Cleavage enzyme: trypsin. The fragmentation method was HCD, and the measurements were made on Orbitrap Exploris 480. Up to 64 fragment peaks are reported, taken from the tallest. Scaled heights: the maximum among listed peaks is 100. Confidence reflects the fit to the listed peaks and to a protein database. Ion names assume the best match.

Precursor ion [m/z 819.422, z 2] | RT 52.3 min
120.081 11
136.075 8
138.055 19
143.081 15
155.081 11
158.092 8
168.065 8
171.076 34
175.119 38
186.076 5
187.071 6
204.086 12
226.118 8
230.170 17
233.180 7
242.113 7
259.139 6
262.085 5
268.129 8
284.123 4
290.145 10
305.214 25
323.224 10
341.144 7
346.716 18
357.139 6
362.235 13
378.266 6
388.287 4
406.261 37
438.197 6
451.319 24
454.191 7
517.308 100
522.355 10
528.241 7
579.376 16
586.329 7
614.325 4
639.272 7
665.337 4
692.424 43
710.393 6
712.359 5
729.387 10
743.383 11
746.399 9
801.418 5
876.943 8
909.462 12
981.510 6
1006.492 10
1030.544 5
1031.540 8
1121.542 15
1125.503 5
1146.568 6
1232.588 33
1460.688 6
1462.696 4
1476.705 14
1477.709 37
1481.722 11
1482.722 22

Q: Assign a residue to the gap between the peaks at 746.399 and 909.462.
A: The spacing comes out at 163.063. That corresponds to tyrosine (Y), residue mass 163.063.

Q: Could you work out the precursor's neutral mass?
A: 1636.829 Da, which is the difference m/z − 1.00728 multiplied by 2.

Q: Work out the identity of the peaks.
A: 175.119 -> y1, 517.308 -> y5, 729.387 -> y7, 1006.492 -> y9, 1232.588 -> y11, 406.261 -> b1, 746.399 -> b4, 909.462 -> b5, 1121.542 -> b7, 158.092 -> y1-NH3, 259.139 -> y2-NH3, 614.325 -> y6-H2O, 712.359 -> y7-NH3, 378.266 -> a1, 284.123 -> internal-PN(+0.98)A, 341.144 -> internal-PEN, 136.075 -> Imm-Y, 305.214 -> whole tag

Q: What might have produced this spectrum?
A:
1. (+304.21)-TPENYPN(+0.98)AGLTR (0.99)

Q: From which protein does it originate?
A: Apolipoprotein(a) (LPA, P08519), residues 1089 to 1100.

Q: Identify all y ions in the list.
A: y1, y5, y7, y9 and y11.

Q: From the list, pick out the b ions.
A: b1, b4, b5 and b7.